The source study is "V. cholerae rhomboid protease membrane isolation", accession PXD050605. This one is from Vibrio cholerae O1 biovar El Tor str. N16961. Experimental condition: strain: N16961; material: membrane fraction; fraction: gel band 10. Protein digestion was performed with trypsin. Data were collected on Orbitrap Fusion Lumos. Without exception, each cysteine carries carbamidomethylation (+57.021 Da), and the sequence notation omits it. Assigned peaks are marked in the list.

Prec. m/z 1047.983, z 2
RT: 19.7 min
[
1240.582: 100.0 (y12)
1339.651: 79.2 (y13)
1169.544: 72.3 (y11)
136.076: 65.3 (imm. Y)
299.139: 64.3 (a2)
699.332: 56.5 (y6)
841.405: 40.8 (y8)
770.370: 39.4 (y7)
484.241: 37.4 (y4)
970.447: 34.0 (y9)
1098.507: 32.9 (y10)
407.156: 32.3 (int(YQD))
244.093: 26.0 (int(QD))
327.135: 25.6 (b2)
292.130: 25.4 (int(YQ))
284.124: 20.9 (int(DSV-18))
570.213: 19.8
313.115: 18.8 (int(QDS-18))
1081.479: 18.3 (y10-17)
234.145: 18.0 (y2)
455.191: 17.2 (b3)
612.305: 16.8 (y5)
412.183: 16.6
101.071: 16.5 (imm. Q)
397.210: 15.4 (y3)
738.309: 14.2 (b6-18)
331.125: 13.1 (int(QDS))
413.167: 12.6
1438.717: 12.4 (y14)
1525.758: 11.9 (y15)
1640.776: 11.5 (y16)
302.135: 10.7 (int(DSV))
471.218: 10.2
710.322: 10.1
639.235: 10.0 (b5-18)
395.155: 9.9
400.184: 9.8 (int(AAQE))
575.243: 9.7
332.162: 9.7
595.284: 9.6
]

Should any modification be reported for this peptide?
No, there is none to report.

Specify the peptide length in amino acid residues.
19 amino acid residues.

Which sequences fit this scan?
YYQDSVVAAQEAASQSYSK (0.99)

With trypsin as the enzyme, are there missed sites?
None present.

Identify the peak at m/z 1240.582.
Ion y12 is the peak at m/z 1240.582: the last 12 residues (AAQEAASQSYSK), charge 1+.

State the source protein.
Ancillary SecYEG translocon subunit (VC_0761, Q9KTW9), residues 41 to 59.

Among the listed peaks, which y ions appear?
y2, y3, y4, y5, y6, y7, y8, y9, y10, y11, y12, y13, y14, y15 and y16.